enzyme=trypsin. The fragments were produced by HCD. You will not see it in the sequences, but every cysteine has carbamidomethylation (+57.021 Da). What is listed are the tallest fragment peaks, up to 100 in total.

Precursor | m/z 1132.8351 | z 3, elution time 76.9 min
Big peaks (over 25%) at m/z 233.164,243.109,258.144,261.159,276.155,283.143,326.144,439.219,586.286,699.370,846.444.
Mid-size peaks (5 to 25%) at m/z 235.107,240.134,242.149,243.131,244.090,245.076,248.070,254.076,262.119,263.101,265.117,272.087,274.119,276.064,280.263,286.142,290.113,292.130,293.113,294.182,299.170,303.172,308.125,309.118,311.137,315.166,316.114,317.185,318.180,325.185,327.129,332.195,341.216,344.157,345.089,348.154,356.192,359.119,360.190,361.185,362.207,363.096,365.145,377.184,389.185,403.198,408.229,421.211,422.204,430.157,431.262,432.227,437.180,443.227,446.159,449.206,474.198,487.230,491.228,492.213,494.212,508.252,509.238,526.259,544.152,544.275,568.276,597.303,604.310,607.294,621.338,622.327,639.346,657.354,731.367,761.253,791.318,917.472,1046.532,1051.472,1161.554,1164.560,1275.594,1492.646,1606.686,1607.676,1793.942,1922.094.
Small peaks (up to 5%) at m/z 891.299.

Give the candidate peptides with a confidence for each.
#1 SLNQTIFGSYGIDCSFDTDNDEAFIFYEK (0.99)

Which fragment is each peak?
586.286 [y(4)]; 439.219 [y(3)]; 258.144 [y(2)-H2O]; 276.155 [y(2)]; 326.144 [NQT-H2O internal]; 699.370 [y(5)]; 846.444 [y(6)]; 362.207 [TIF internal]; 526.259 [b(5)-H2O]; 332.195 [AFI internal]; 639.346 [b(6)-H2O]; 443.227 [b(4)]; 315.166 [b(3)]; 544.275 [b(5)]; 344.157 [NQT internal]; 917.472 [y(7)]; 292.130 [FGS internal]; 449.206 [YGID internal]; 316.114 [DEA internal]; 365.145 [GSYG internal]; 290.113 [GSY-H2O internal]; 1607.676 [y(13) M+1]; 356.192 [LNQ internal]; 345.089 [DCS-H2O internal]; 318.180 [IFG internal]; 1606.686 [y(13)]; 274.119 [FGS-H2O internal]; 1161.554 [y(9)]; 568.276 [y(4)-H2O]; 308.125 [GSY internal]; 1275.594 [y(10)]; 348.154 [EAF internal]; 286.142 [GID internal]; 363.096 [DCS internal]; 1046.532 [y(8)]; 430.157 [NDEA internal]; 657.354 [b(6)]; 408.229 [FIF internal]; 421.211 [y(3)-H2O]; 359.119 [NDE internal]

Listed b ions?
b3, b4, b5 and b6.

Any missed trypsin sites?
No site was missed.